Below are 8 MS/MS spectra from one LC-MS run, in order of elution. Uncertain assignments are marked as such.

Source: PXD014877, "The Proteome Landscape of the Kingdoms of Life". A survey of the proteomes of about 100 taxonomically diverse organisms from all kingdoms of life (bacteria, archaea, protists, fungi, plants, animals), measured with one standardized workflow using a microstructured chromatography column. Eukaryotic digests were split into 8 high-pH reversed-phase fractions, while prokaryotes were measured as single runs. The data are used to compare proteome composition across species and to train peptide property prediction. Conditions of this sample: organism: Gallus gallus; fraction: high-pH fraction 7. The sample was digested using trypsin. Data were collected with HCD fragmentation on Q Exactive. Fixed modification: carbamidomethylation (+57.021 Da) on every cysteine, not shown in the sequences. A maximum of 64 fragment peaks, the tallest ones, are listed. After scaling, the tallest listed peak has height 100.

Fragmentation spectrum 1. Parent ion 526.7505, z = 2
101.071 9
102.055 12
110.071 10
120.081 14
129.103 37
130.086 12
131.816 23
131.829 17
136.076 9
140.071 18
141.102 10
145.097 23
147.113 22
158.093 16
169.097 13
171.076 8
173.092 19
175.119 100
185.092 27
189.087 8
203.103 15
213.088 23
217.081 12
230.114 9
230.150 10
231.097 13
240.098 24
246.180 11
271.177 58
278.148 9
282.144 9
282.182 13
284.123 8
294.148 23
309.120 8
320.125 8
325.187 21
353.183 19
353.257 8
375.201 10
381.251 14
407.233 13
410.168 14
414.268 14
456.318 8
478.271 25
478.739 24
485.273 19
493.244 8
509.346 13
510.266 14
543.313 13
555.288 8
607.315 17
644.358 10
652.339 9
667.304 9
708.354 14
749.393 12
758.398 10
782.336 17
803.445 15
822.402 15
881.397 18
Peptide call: ETNTEALM(ox)K
How sure: 98%
Molecular formula: C42H73N11O18S | Calculated mass: 1051.4856 Da | Backbone bonds with an ion: 7 of 8
Marked peaks:
101.071 9 ?
102.055 12 a1
110.071 10 ?
120.081 14 ?
129.103 37 y1-18
130.086 12 y1-17
131.816 23 ?
131.829 17 ?
136.076 9 ?
140.071 18 ?
141.102 10 ?
145.097 23 ?
147.113 22 y1
158.093 16 ?
169.097 13 ?
171.076 8 ?
173.092 19 ?
175.119 100 ?
185.092 27 ?
189.087 8 ?
203.103 15 a2
213.088 23 b2-18
217.081 12 ?
230.114 9 ?
230.150 10 y2-64
231.097 13 b2
240.098 24 ?
246.180 11 ?
271.177 58 ?
278.148 9 ?
282.144 9 ?
282.182 13 ?
284.123 8 ?
294.148 23 y2
309.120 8 ?
320.125 8 ?
325.187 21 ?
353.183 19 ?
353.257 8 ?
375.201 10 ?
381.251 14 ?
407.233 13 y3
410.168 14 ?
414.268 14 y4-64
456.318 8 ?
478.271 25 y4
478.739 24 ?
485.273 19 ?
493.244 8 ?
509.346 13 ?
510.266 14 ?
543.313 13 y5-64
555.288 8 ?
607.315 17 y5
644.358 10 y6-64
652.339 9 ?
667.304 9 ?
708.354 14 y6
749.393 12 ?
758.398 10 ?
782.336 17 ?
803.445 15 ?
822.402 15 y7
881.397 18 ?

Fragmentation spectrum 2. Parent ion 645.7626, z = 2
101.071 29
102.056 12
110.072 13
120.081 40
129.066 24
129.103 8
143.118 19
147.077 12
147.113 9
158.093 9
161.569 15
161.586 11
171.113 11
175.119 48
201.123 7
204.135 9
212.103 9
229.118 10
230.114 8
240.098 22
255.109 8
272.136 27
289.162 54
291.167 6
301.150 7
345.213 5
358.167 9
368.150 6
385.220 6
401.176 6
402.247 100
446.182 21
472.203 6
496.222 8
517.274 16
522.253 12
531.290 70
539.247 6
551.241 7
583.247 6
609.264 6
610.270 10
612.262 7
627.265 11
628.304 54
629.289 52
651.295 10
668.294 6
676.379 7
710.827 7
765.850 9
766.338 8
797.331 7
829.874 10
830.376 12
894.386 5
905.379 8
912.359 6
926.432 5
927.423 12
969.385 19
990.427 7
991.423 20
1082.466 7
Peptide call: SSFGDEEGM(ox)TSK
How sure: 90%
Molecular formula: C51H79N13O24S | Calculated mass: 1289.5082 Da | Backbone bonds with an ion: 6 of 11
Marked peaks:
101.071 29 ?
102.056 12 imm E
110.072 13 ?
120.081 40 imm F
129.066 24 ?
129.103 8 y1-18
143.118 19 ?
147.077 12 a2
147.113 9 y1
158.093 9 ?
161.569 15 ?
161.586 11 ?
171.113 11 ?
175.119 48 ?
201.123 7 ?
204.135 9 ?
212.103 9 ?
229.118 10 ?
230.114 8 ?
240.098 22 ?
255.109 8 ?
272.136 27 ?
289.162 54 ?
291.167 6 ?
301.150 7 ?
345.213 5 ?
358.167 9 ?
368.150 6 ?
385.220 6 ?
401.176 6 ?
402.247 100 ?
446.182 21 ?
472.203 6 ?
496.222 8 ?
517.274 16 ?
522.253 12 ?
531.290 70 ?
539.247 6 y5
551.241 7 ?
583.247 6 ?
609.264 6 ?
610.270 10 ?
612.262 7 ?
627.265 11 ?
628.304 54 ?
629.289 52 ?
651.295 10 ?
668.294 6 y6
676.379 7 ?
710.827 7 ?
765.850 9 ?
766.338 8 ?
797.331 7 y7
829.874 10 ?
830.376 12 ?
894.386 5 ?
905.379 8 y9-64
912.359 6 y8
926.432 5 ?
927.423 12 ?
969.385 19 y9
990.427 7 ?
991.423 20 ?
1082.466 7 ?

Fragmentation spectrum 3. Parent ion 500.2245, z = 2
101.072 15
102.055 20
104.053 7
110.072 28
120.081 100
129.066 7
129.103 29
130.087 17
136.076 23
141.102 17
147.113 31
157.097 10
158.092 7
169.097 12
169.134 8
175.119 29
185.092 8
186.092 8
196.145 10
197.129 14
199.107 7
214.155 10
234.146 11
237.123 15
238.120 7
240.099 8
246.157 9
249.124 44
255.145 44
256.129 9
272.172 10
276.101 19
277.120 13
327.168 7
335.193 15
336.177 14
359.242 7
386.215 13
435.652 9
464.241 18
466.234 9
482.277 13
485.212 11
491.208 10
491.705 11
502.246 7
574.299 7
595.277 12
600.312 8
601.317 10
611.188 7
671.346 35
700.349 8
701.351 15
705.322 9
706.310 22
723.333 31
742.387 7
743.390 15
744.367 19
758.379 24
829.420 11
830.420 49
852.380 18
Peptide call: FEQEMTSK
How sure: 99%
Molecular formula: C42H66N10O16S | Calculated mass: 998.4379 Da | Backbone bonds with an ion: 7 of 7
Marked peaks:
101.072 15 imm Q
102.055 20 imm E
104.053 7 imm M
110.072 28 ?
120.081 100 imm F
129.066 7 ?
129.103 29 y1-18
130.087 17 y1-17
136.076 23 ?
141.102 17 ?
147.113 31 y1
157.097 10 ?
158.092 7 ?
169.097 12 ?
169.134 8 ?
175.119 29 ?
185.092 8 ?
186.092 8 ?
196.145 10 ?
197.129 14 ?
199.107 7 ?
214.155 10 ?
234.146 11 y2
237.123 15 ?
238.120 7 ?
240.099 8 ?
246.157 9 ?
249.124 44 a2
255.145 44 ?
256.129 9 ?
272.172 10 ?
276.101 19 ?
277.120 13 b2
327.168 7 ?
335.193 15 y3
336.177 14 ?
359.242 7 ?
386.215 13 ?
435.652 9 ?
464.241 18 ?
466.234 9 y4
482.277 13 ?
485.212 11 ?
491.208 10 ?
491.705 11 ?
502.246 7 ?
574.299 7 ?
595.277 12 y5
600.312 8 ?
601.317 10 ?
611.188 7 ?
671.346 35 ?
700.349 8 ?
701.351 15 ?
705.322 9 y6-18
706.310 22 y6-17
723.333 31 y6
742.387 7 ?
743.390 15 ?
744.367 19 ?
758.379 24 ?
829.420 11 ?
830.420 49 ?
852.380 18 y7

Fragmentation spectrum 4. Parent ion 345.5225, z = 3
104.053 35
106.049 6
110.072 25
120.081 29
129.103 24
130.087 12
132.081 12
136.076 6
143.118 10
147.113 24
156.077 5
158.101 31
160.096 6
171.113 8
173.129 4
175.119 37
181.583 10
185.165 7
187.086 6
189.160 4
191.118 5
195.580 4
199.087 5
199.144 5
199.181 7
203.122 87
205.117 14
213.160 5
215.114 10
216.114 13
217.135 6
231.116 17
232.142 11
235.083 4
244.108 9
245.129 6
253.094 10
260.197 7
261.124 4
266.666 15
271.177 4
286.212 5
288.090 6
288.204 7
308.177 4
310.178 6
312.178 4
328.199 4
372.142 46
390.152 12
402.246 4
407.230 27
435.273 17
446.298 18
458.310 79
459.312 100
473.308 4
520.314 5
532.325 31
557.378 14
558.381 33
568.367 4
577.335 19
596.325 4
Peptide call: HDHLPFIR
How sure: 90%
Molecular formula: C48H71N15O11 | Calculated mass: 1033.5457 Da | Backbone bonds with an ion: 6 of 7
Marked peaks:
104.053 35 ?
106.049 6 ?
110.072 25 imm H
120.081 29 imm F
129.103 24 ?
130.087 12 ?
132.081 12 ?
136.076 6 ?
143.118 10 ?
147.113 24 ?
156.077 5 ?
158.101 31 ?
160.096 6 ?
171.113 8 ?
173.129 4 ?
175.119 37 y1
181.583 10 ?
185.165 7 ?
187.086 6 ?
189.160 4 ?
191.118 5 ?
195.580 4 b3^2
199.087 5 ?
199.144 5 ?
199.181 7 ?
203.122 87 ?
205.117 14 ?
213.160 5 ?
215.114 10 ?
216.114 13 ?
217.135 6 ?
231.116 17 ?
232.142 11 ?
235.083 4 b2-18
244.108 9 ?
245.129 6 ?
253.094 10 b2
260.197 7 ?
261.124 4 ?
266.666 15 y4^2
271.177 4 y2-17
286.212 5 ?
288.090 6 ?
288.204 7 y2
308.177 4 ?
310.178 6 ?
312.178 4 ?
328.199 4 ?
372.142 46 b3-18
390.152 12 b3
402.246 4 ?
407.230 27 ?
435.273 17 y3
446.298 18 ?
458.310 79 ?
459.312 100 ?
473.308 4 ?
520.314 5 ?
532.325 31 y4
557.378 14 ?
558.381 33 ?
568.367 4 ?
577.335 19 ?
596.325 4 ?

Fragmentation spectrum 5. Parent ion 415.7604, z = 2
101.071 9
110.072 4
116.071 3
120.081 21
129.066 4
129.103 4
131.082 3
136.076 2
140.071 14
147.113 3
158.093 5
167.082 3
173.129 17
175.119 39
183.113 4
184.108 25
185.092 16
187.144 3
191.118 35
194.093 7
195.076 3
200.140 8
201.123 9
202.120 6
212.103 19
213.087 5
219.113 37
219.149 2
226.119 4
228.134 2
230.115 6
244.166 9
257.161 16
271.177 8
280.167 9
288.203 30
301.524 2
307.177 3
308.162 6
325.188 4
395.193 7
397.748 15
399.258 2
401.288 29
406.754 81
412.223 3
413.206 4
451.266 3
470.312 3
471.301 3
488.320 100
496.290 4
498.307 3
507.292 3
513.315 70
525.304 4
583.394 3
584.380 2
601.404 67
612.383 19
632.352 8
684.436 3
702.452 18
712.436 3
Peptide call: not identified

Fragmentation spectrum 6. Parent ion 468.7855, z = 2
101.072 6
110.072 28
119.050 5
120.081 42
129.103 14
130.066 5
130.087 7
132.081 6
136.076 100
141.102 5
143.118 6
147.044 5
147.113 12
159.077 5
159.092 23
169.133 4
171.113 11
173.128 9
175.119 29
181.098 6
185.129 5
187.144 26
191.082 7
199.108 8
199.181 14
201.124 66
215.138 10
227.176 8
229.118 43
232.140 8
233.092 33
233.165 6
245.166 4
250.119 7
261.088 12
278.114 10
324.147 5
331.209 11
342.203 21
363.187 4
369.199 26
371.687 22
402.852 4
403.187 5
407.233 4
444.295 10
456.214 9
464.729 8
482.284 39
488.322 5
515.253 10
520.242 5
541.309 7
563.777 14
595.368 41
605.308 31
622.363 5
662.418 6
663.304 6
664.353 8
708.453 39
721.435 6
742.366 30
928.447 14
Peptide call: DILLIGHR
How sure: 80%
Marked peaks:
101.072 6 ?
110.072 28 imm H
119.050 5 ?
120.081 42 ?
129.103 14 ?
130.066 5 ?
130.087 7 ?
132.081 6 ?
136.076 100 ?
141.102 5 ?
143.118 6 ?
147.044 5 ?
147.113 12 ?
159.077 5 ?
159.092 23 ?
169.133 4 ?
171.113 11 ?
173.128 9 ?
175.119 29 y1
181.098 6 ?
185.129 5 ?
187.144 26 ?
191.082 7 ?
199.108 8 ?
199.181 14 ?
201.124 66 a2
215.138 10 ?
227.176 8 ?
229.118 43 b2
232.140 8 ?
233.092 33 ?
233.165 6 ?
245.166 4 ?
250.119 7 ?
261.088 12 ?
278.114 10 ?
324.147 5 ?
331.209 11 ?
342.203 21 b3
363.187 4 ?
369.199 26 y3
371.687 22 ?
402.852 4 ?
403.187 5 ?
407.233 4 ?
444.295 10 ?
456.214 9 ?
464.729 8 ?
482.284 39 y4
488.322 5 ?
515.253 10 ?
520.242 5 ?
541.309 7 ?
563.777 14 ?
595.368 41 y5
605.308 31 ?
622.363 5 ?
662.418 6 ?
663.304 6 ?
664.353 8 ?
708.453 39 y6
721.435 6 ?
742.366 30 ?
928.447 14 ?

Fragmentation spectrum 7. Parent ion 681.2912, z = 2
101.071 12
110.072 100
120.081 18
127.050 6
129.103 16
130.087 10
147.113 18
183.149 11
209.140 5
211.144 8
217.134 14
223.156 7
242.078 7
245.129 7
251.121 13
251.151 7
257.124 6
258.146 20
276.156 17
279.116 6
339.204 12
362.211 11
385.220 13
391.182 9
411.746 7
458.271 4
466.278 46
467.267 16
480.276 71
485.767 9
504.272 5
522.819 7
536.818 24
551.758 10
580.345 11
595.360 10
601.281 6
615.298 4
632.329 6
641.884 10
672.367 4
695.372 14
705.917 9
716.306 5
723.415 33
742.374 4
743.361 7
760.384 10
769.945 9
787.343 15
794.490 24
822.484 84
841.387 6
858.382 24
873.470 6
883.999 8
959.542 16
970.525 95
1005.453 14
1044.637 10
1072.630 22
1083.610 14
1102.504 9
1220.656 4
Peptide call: GSDPFAADCFFK
How sure: 90%
Molecular formula: C62H84N14O19S | Calculated mass: 1360.5758 Da | Backbone bonds with an ion: 7 of 11
Marked peaks:
101.071 12 ?
110.072 100 ?
120.081 18 imm F
127.050 6 b2-18
129.103 16 y1-18
130.087 10 y1-17
147.113 18 y1
183.149 11 ?
209.140 5 ?
211.144 8 ?
217.134 14 ?
223.156 7 ?
242.078 7 b3-18
245.129 7 ?
251.121 13 ?
251.151 7 ?
257.124 6 ?
258.146 20 ?
276.156 17 ?
279.116 6 ?
339.204 12 ?
362.211 11 ?
385.220 13 ?
391.182 9 ?
411.746 7 ?
458.271 4 ?
466.278 46 ?
467.267 16 ?
480.276 71 ?
485.767 9 ?
504.272 5 ?
522.819 7 ?
536.818 24 ?
551.758 10 y9^2
580.345 11 ?
595.360 10 ?
601.281 6 y4
615.298 4 ?
632.329 6 ?
641.884 10 ?
672.367 4 ?
695.372 14 ?
705.917 9 ?
716.306 5 y5
723.415 33 ?
742.374 4 ?
743.361 7 ?
760.384 10 ?
769.945 9 ?
787.343 15 y6
794.490 24 ?
822.484 84 ?
841.387 6 ?
858.382 24 y7
873.470 6 ?
883.999 8 ?
959.542 16 ?
970.525 95 ?
1005.453 14 y8
1044.637 10 ?
1072.630 22 ?
1083.610 14 ?
1102.504 9 y9
1220.656 4 ?

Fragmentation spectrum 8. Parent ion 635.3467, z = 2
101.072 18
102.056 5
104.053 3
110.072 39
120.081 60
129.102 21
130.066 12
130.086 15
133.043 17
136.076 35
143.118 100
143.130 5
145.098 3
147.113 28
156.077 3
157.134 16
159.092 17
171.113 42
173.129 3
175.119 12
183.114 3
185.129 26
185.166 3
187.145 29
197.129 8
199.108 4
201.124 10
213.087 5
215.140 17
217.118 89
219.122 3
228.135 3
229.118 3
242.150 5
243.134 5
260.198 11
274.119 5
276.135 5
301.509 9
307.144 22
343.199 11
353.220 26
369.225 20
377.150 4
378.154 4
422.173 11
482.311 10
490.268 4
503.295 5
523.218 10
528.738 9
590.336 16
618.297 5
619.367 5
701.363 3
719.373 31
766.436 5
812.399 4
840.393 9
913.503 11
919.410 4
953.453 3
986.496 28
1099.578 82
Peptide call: none found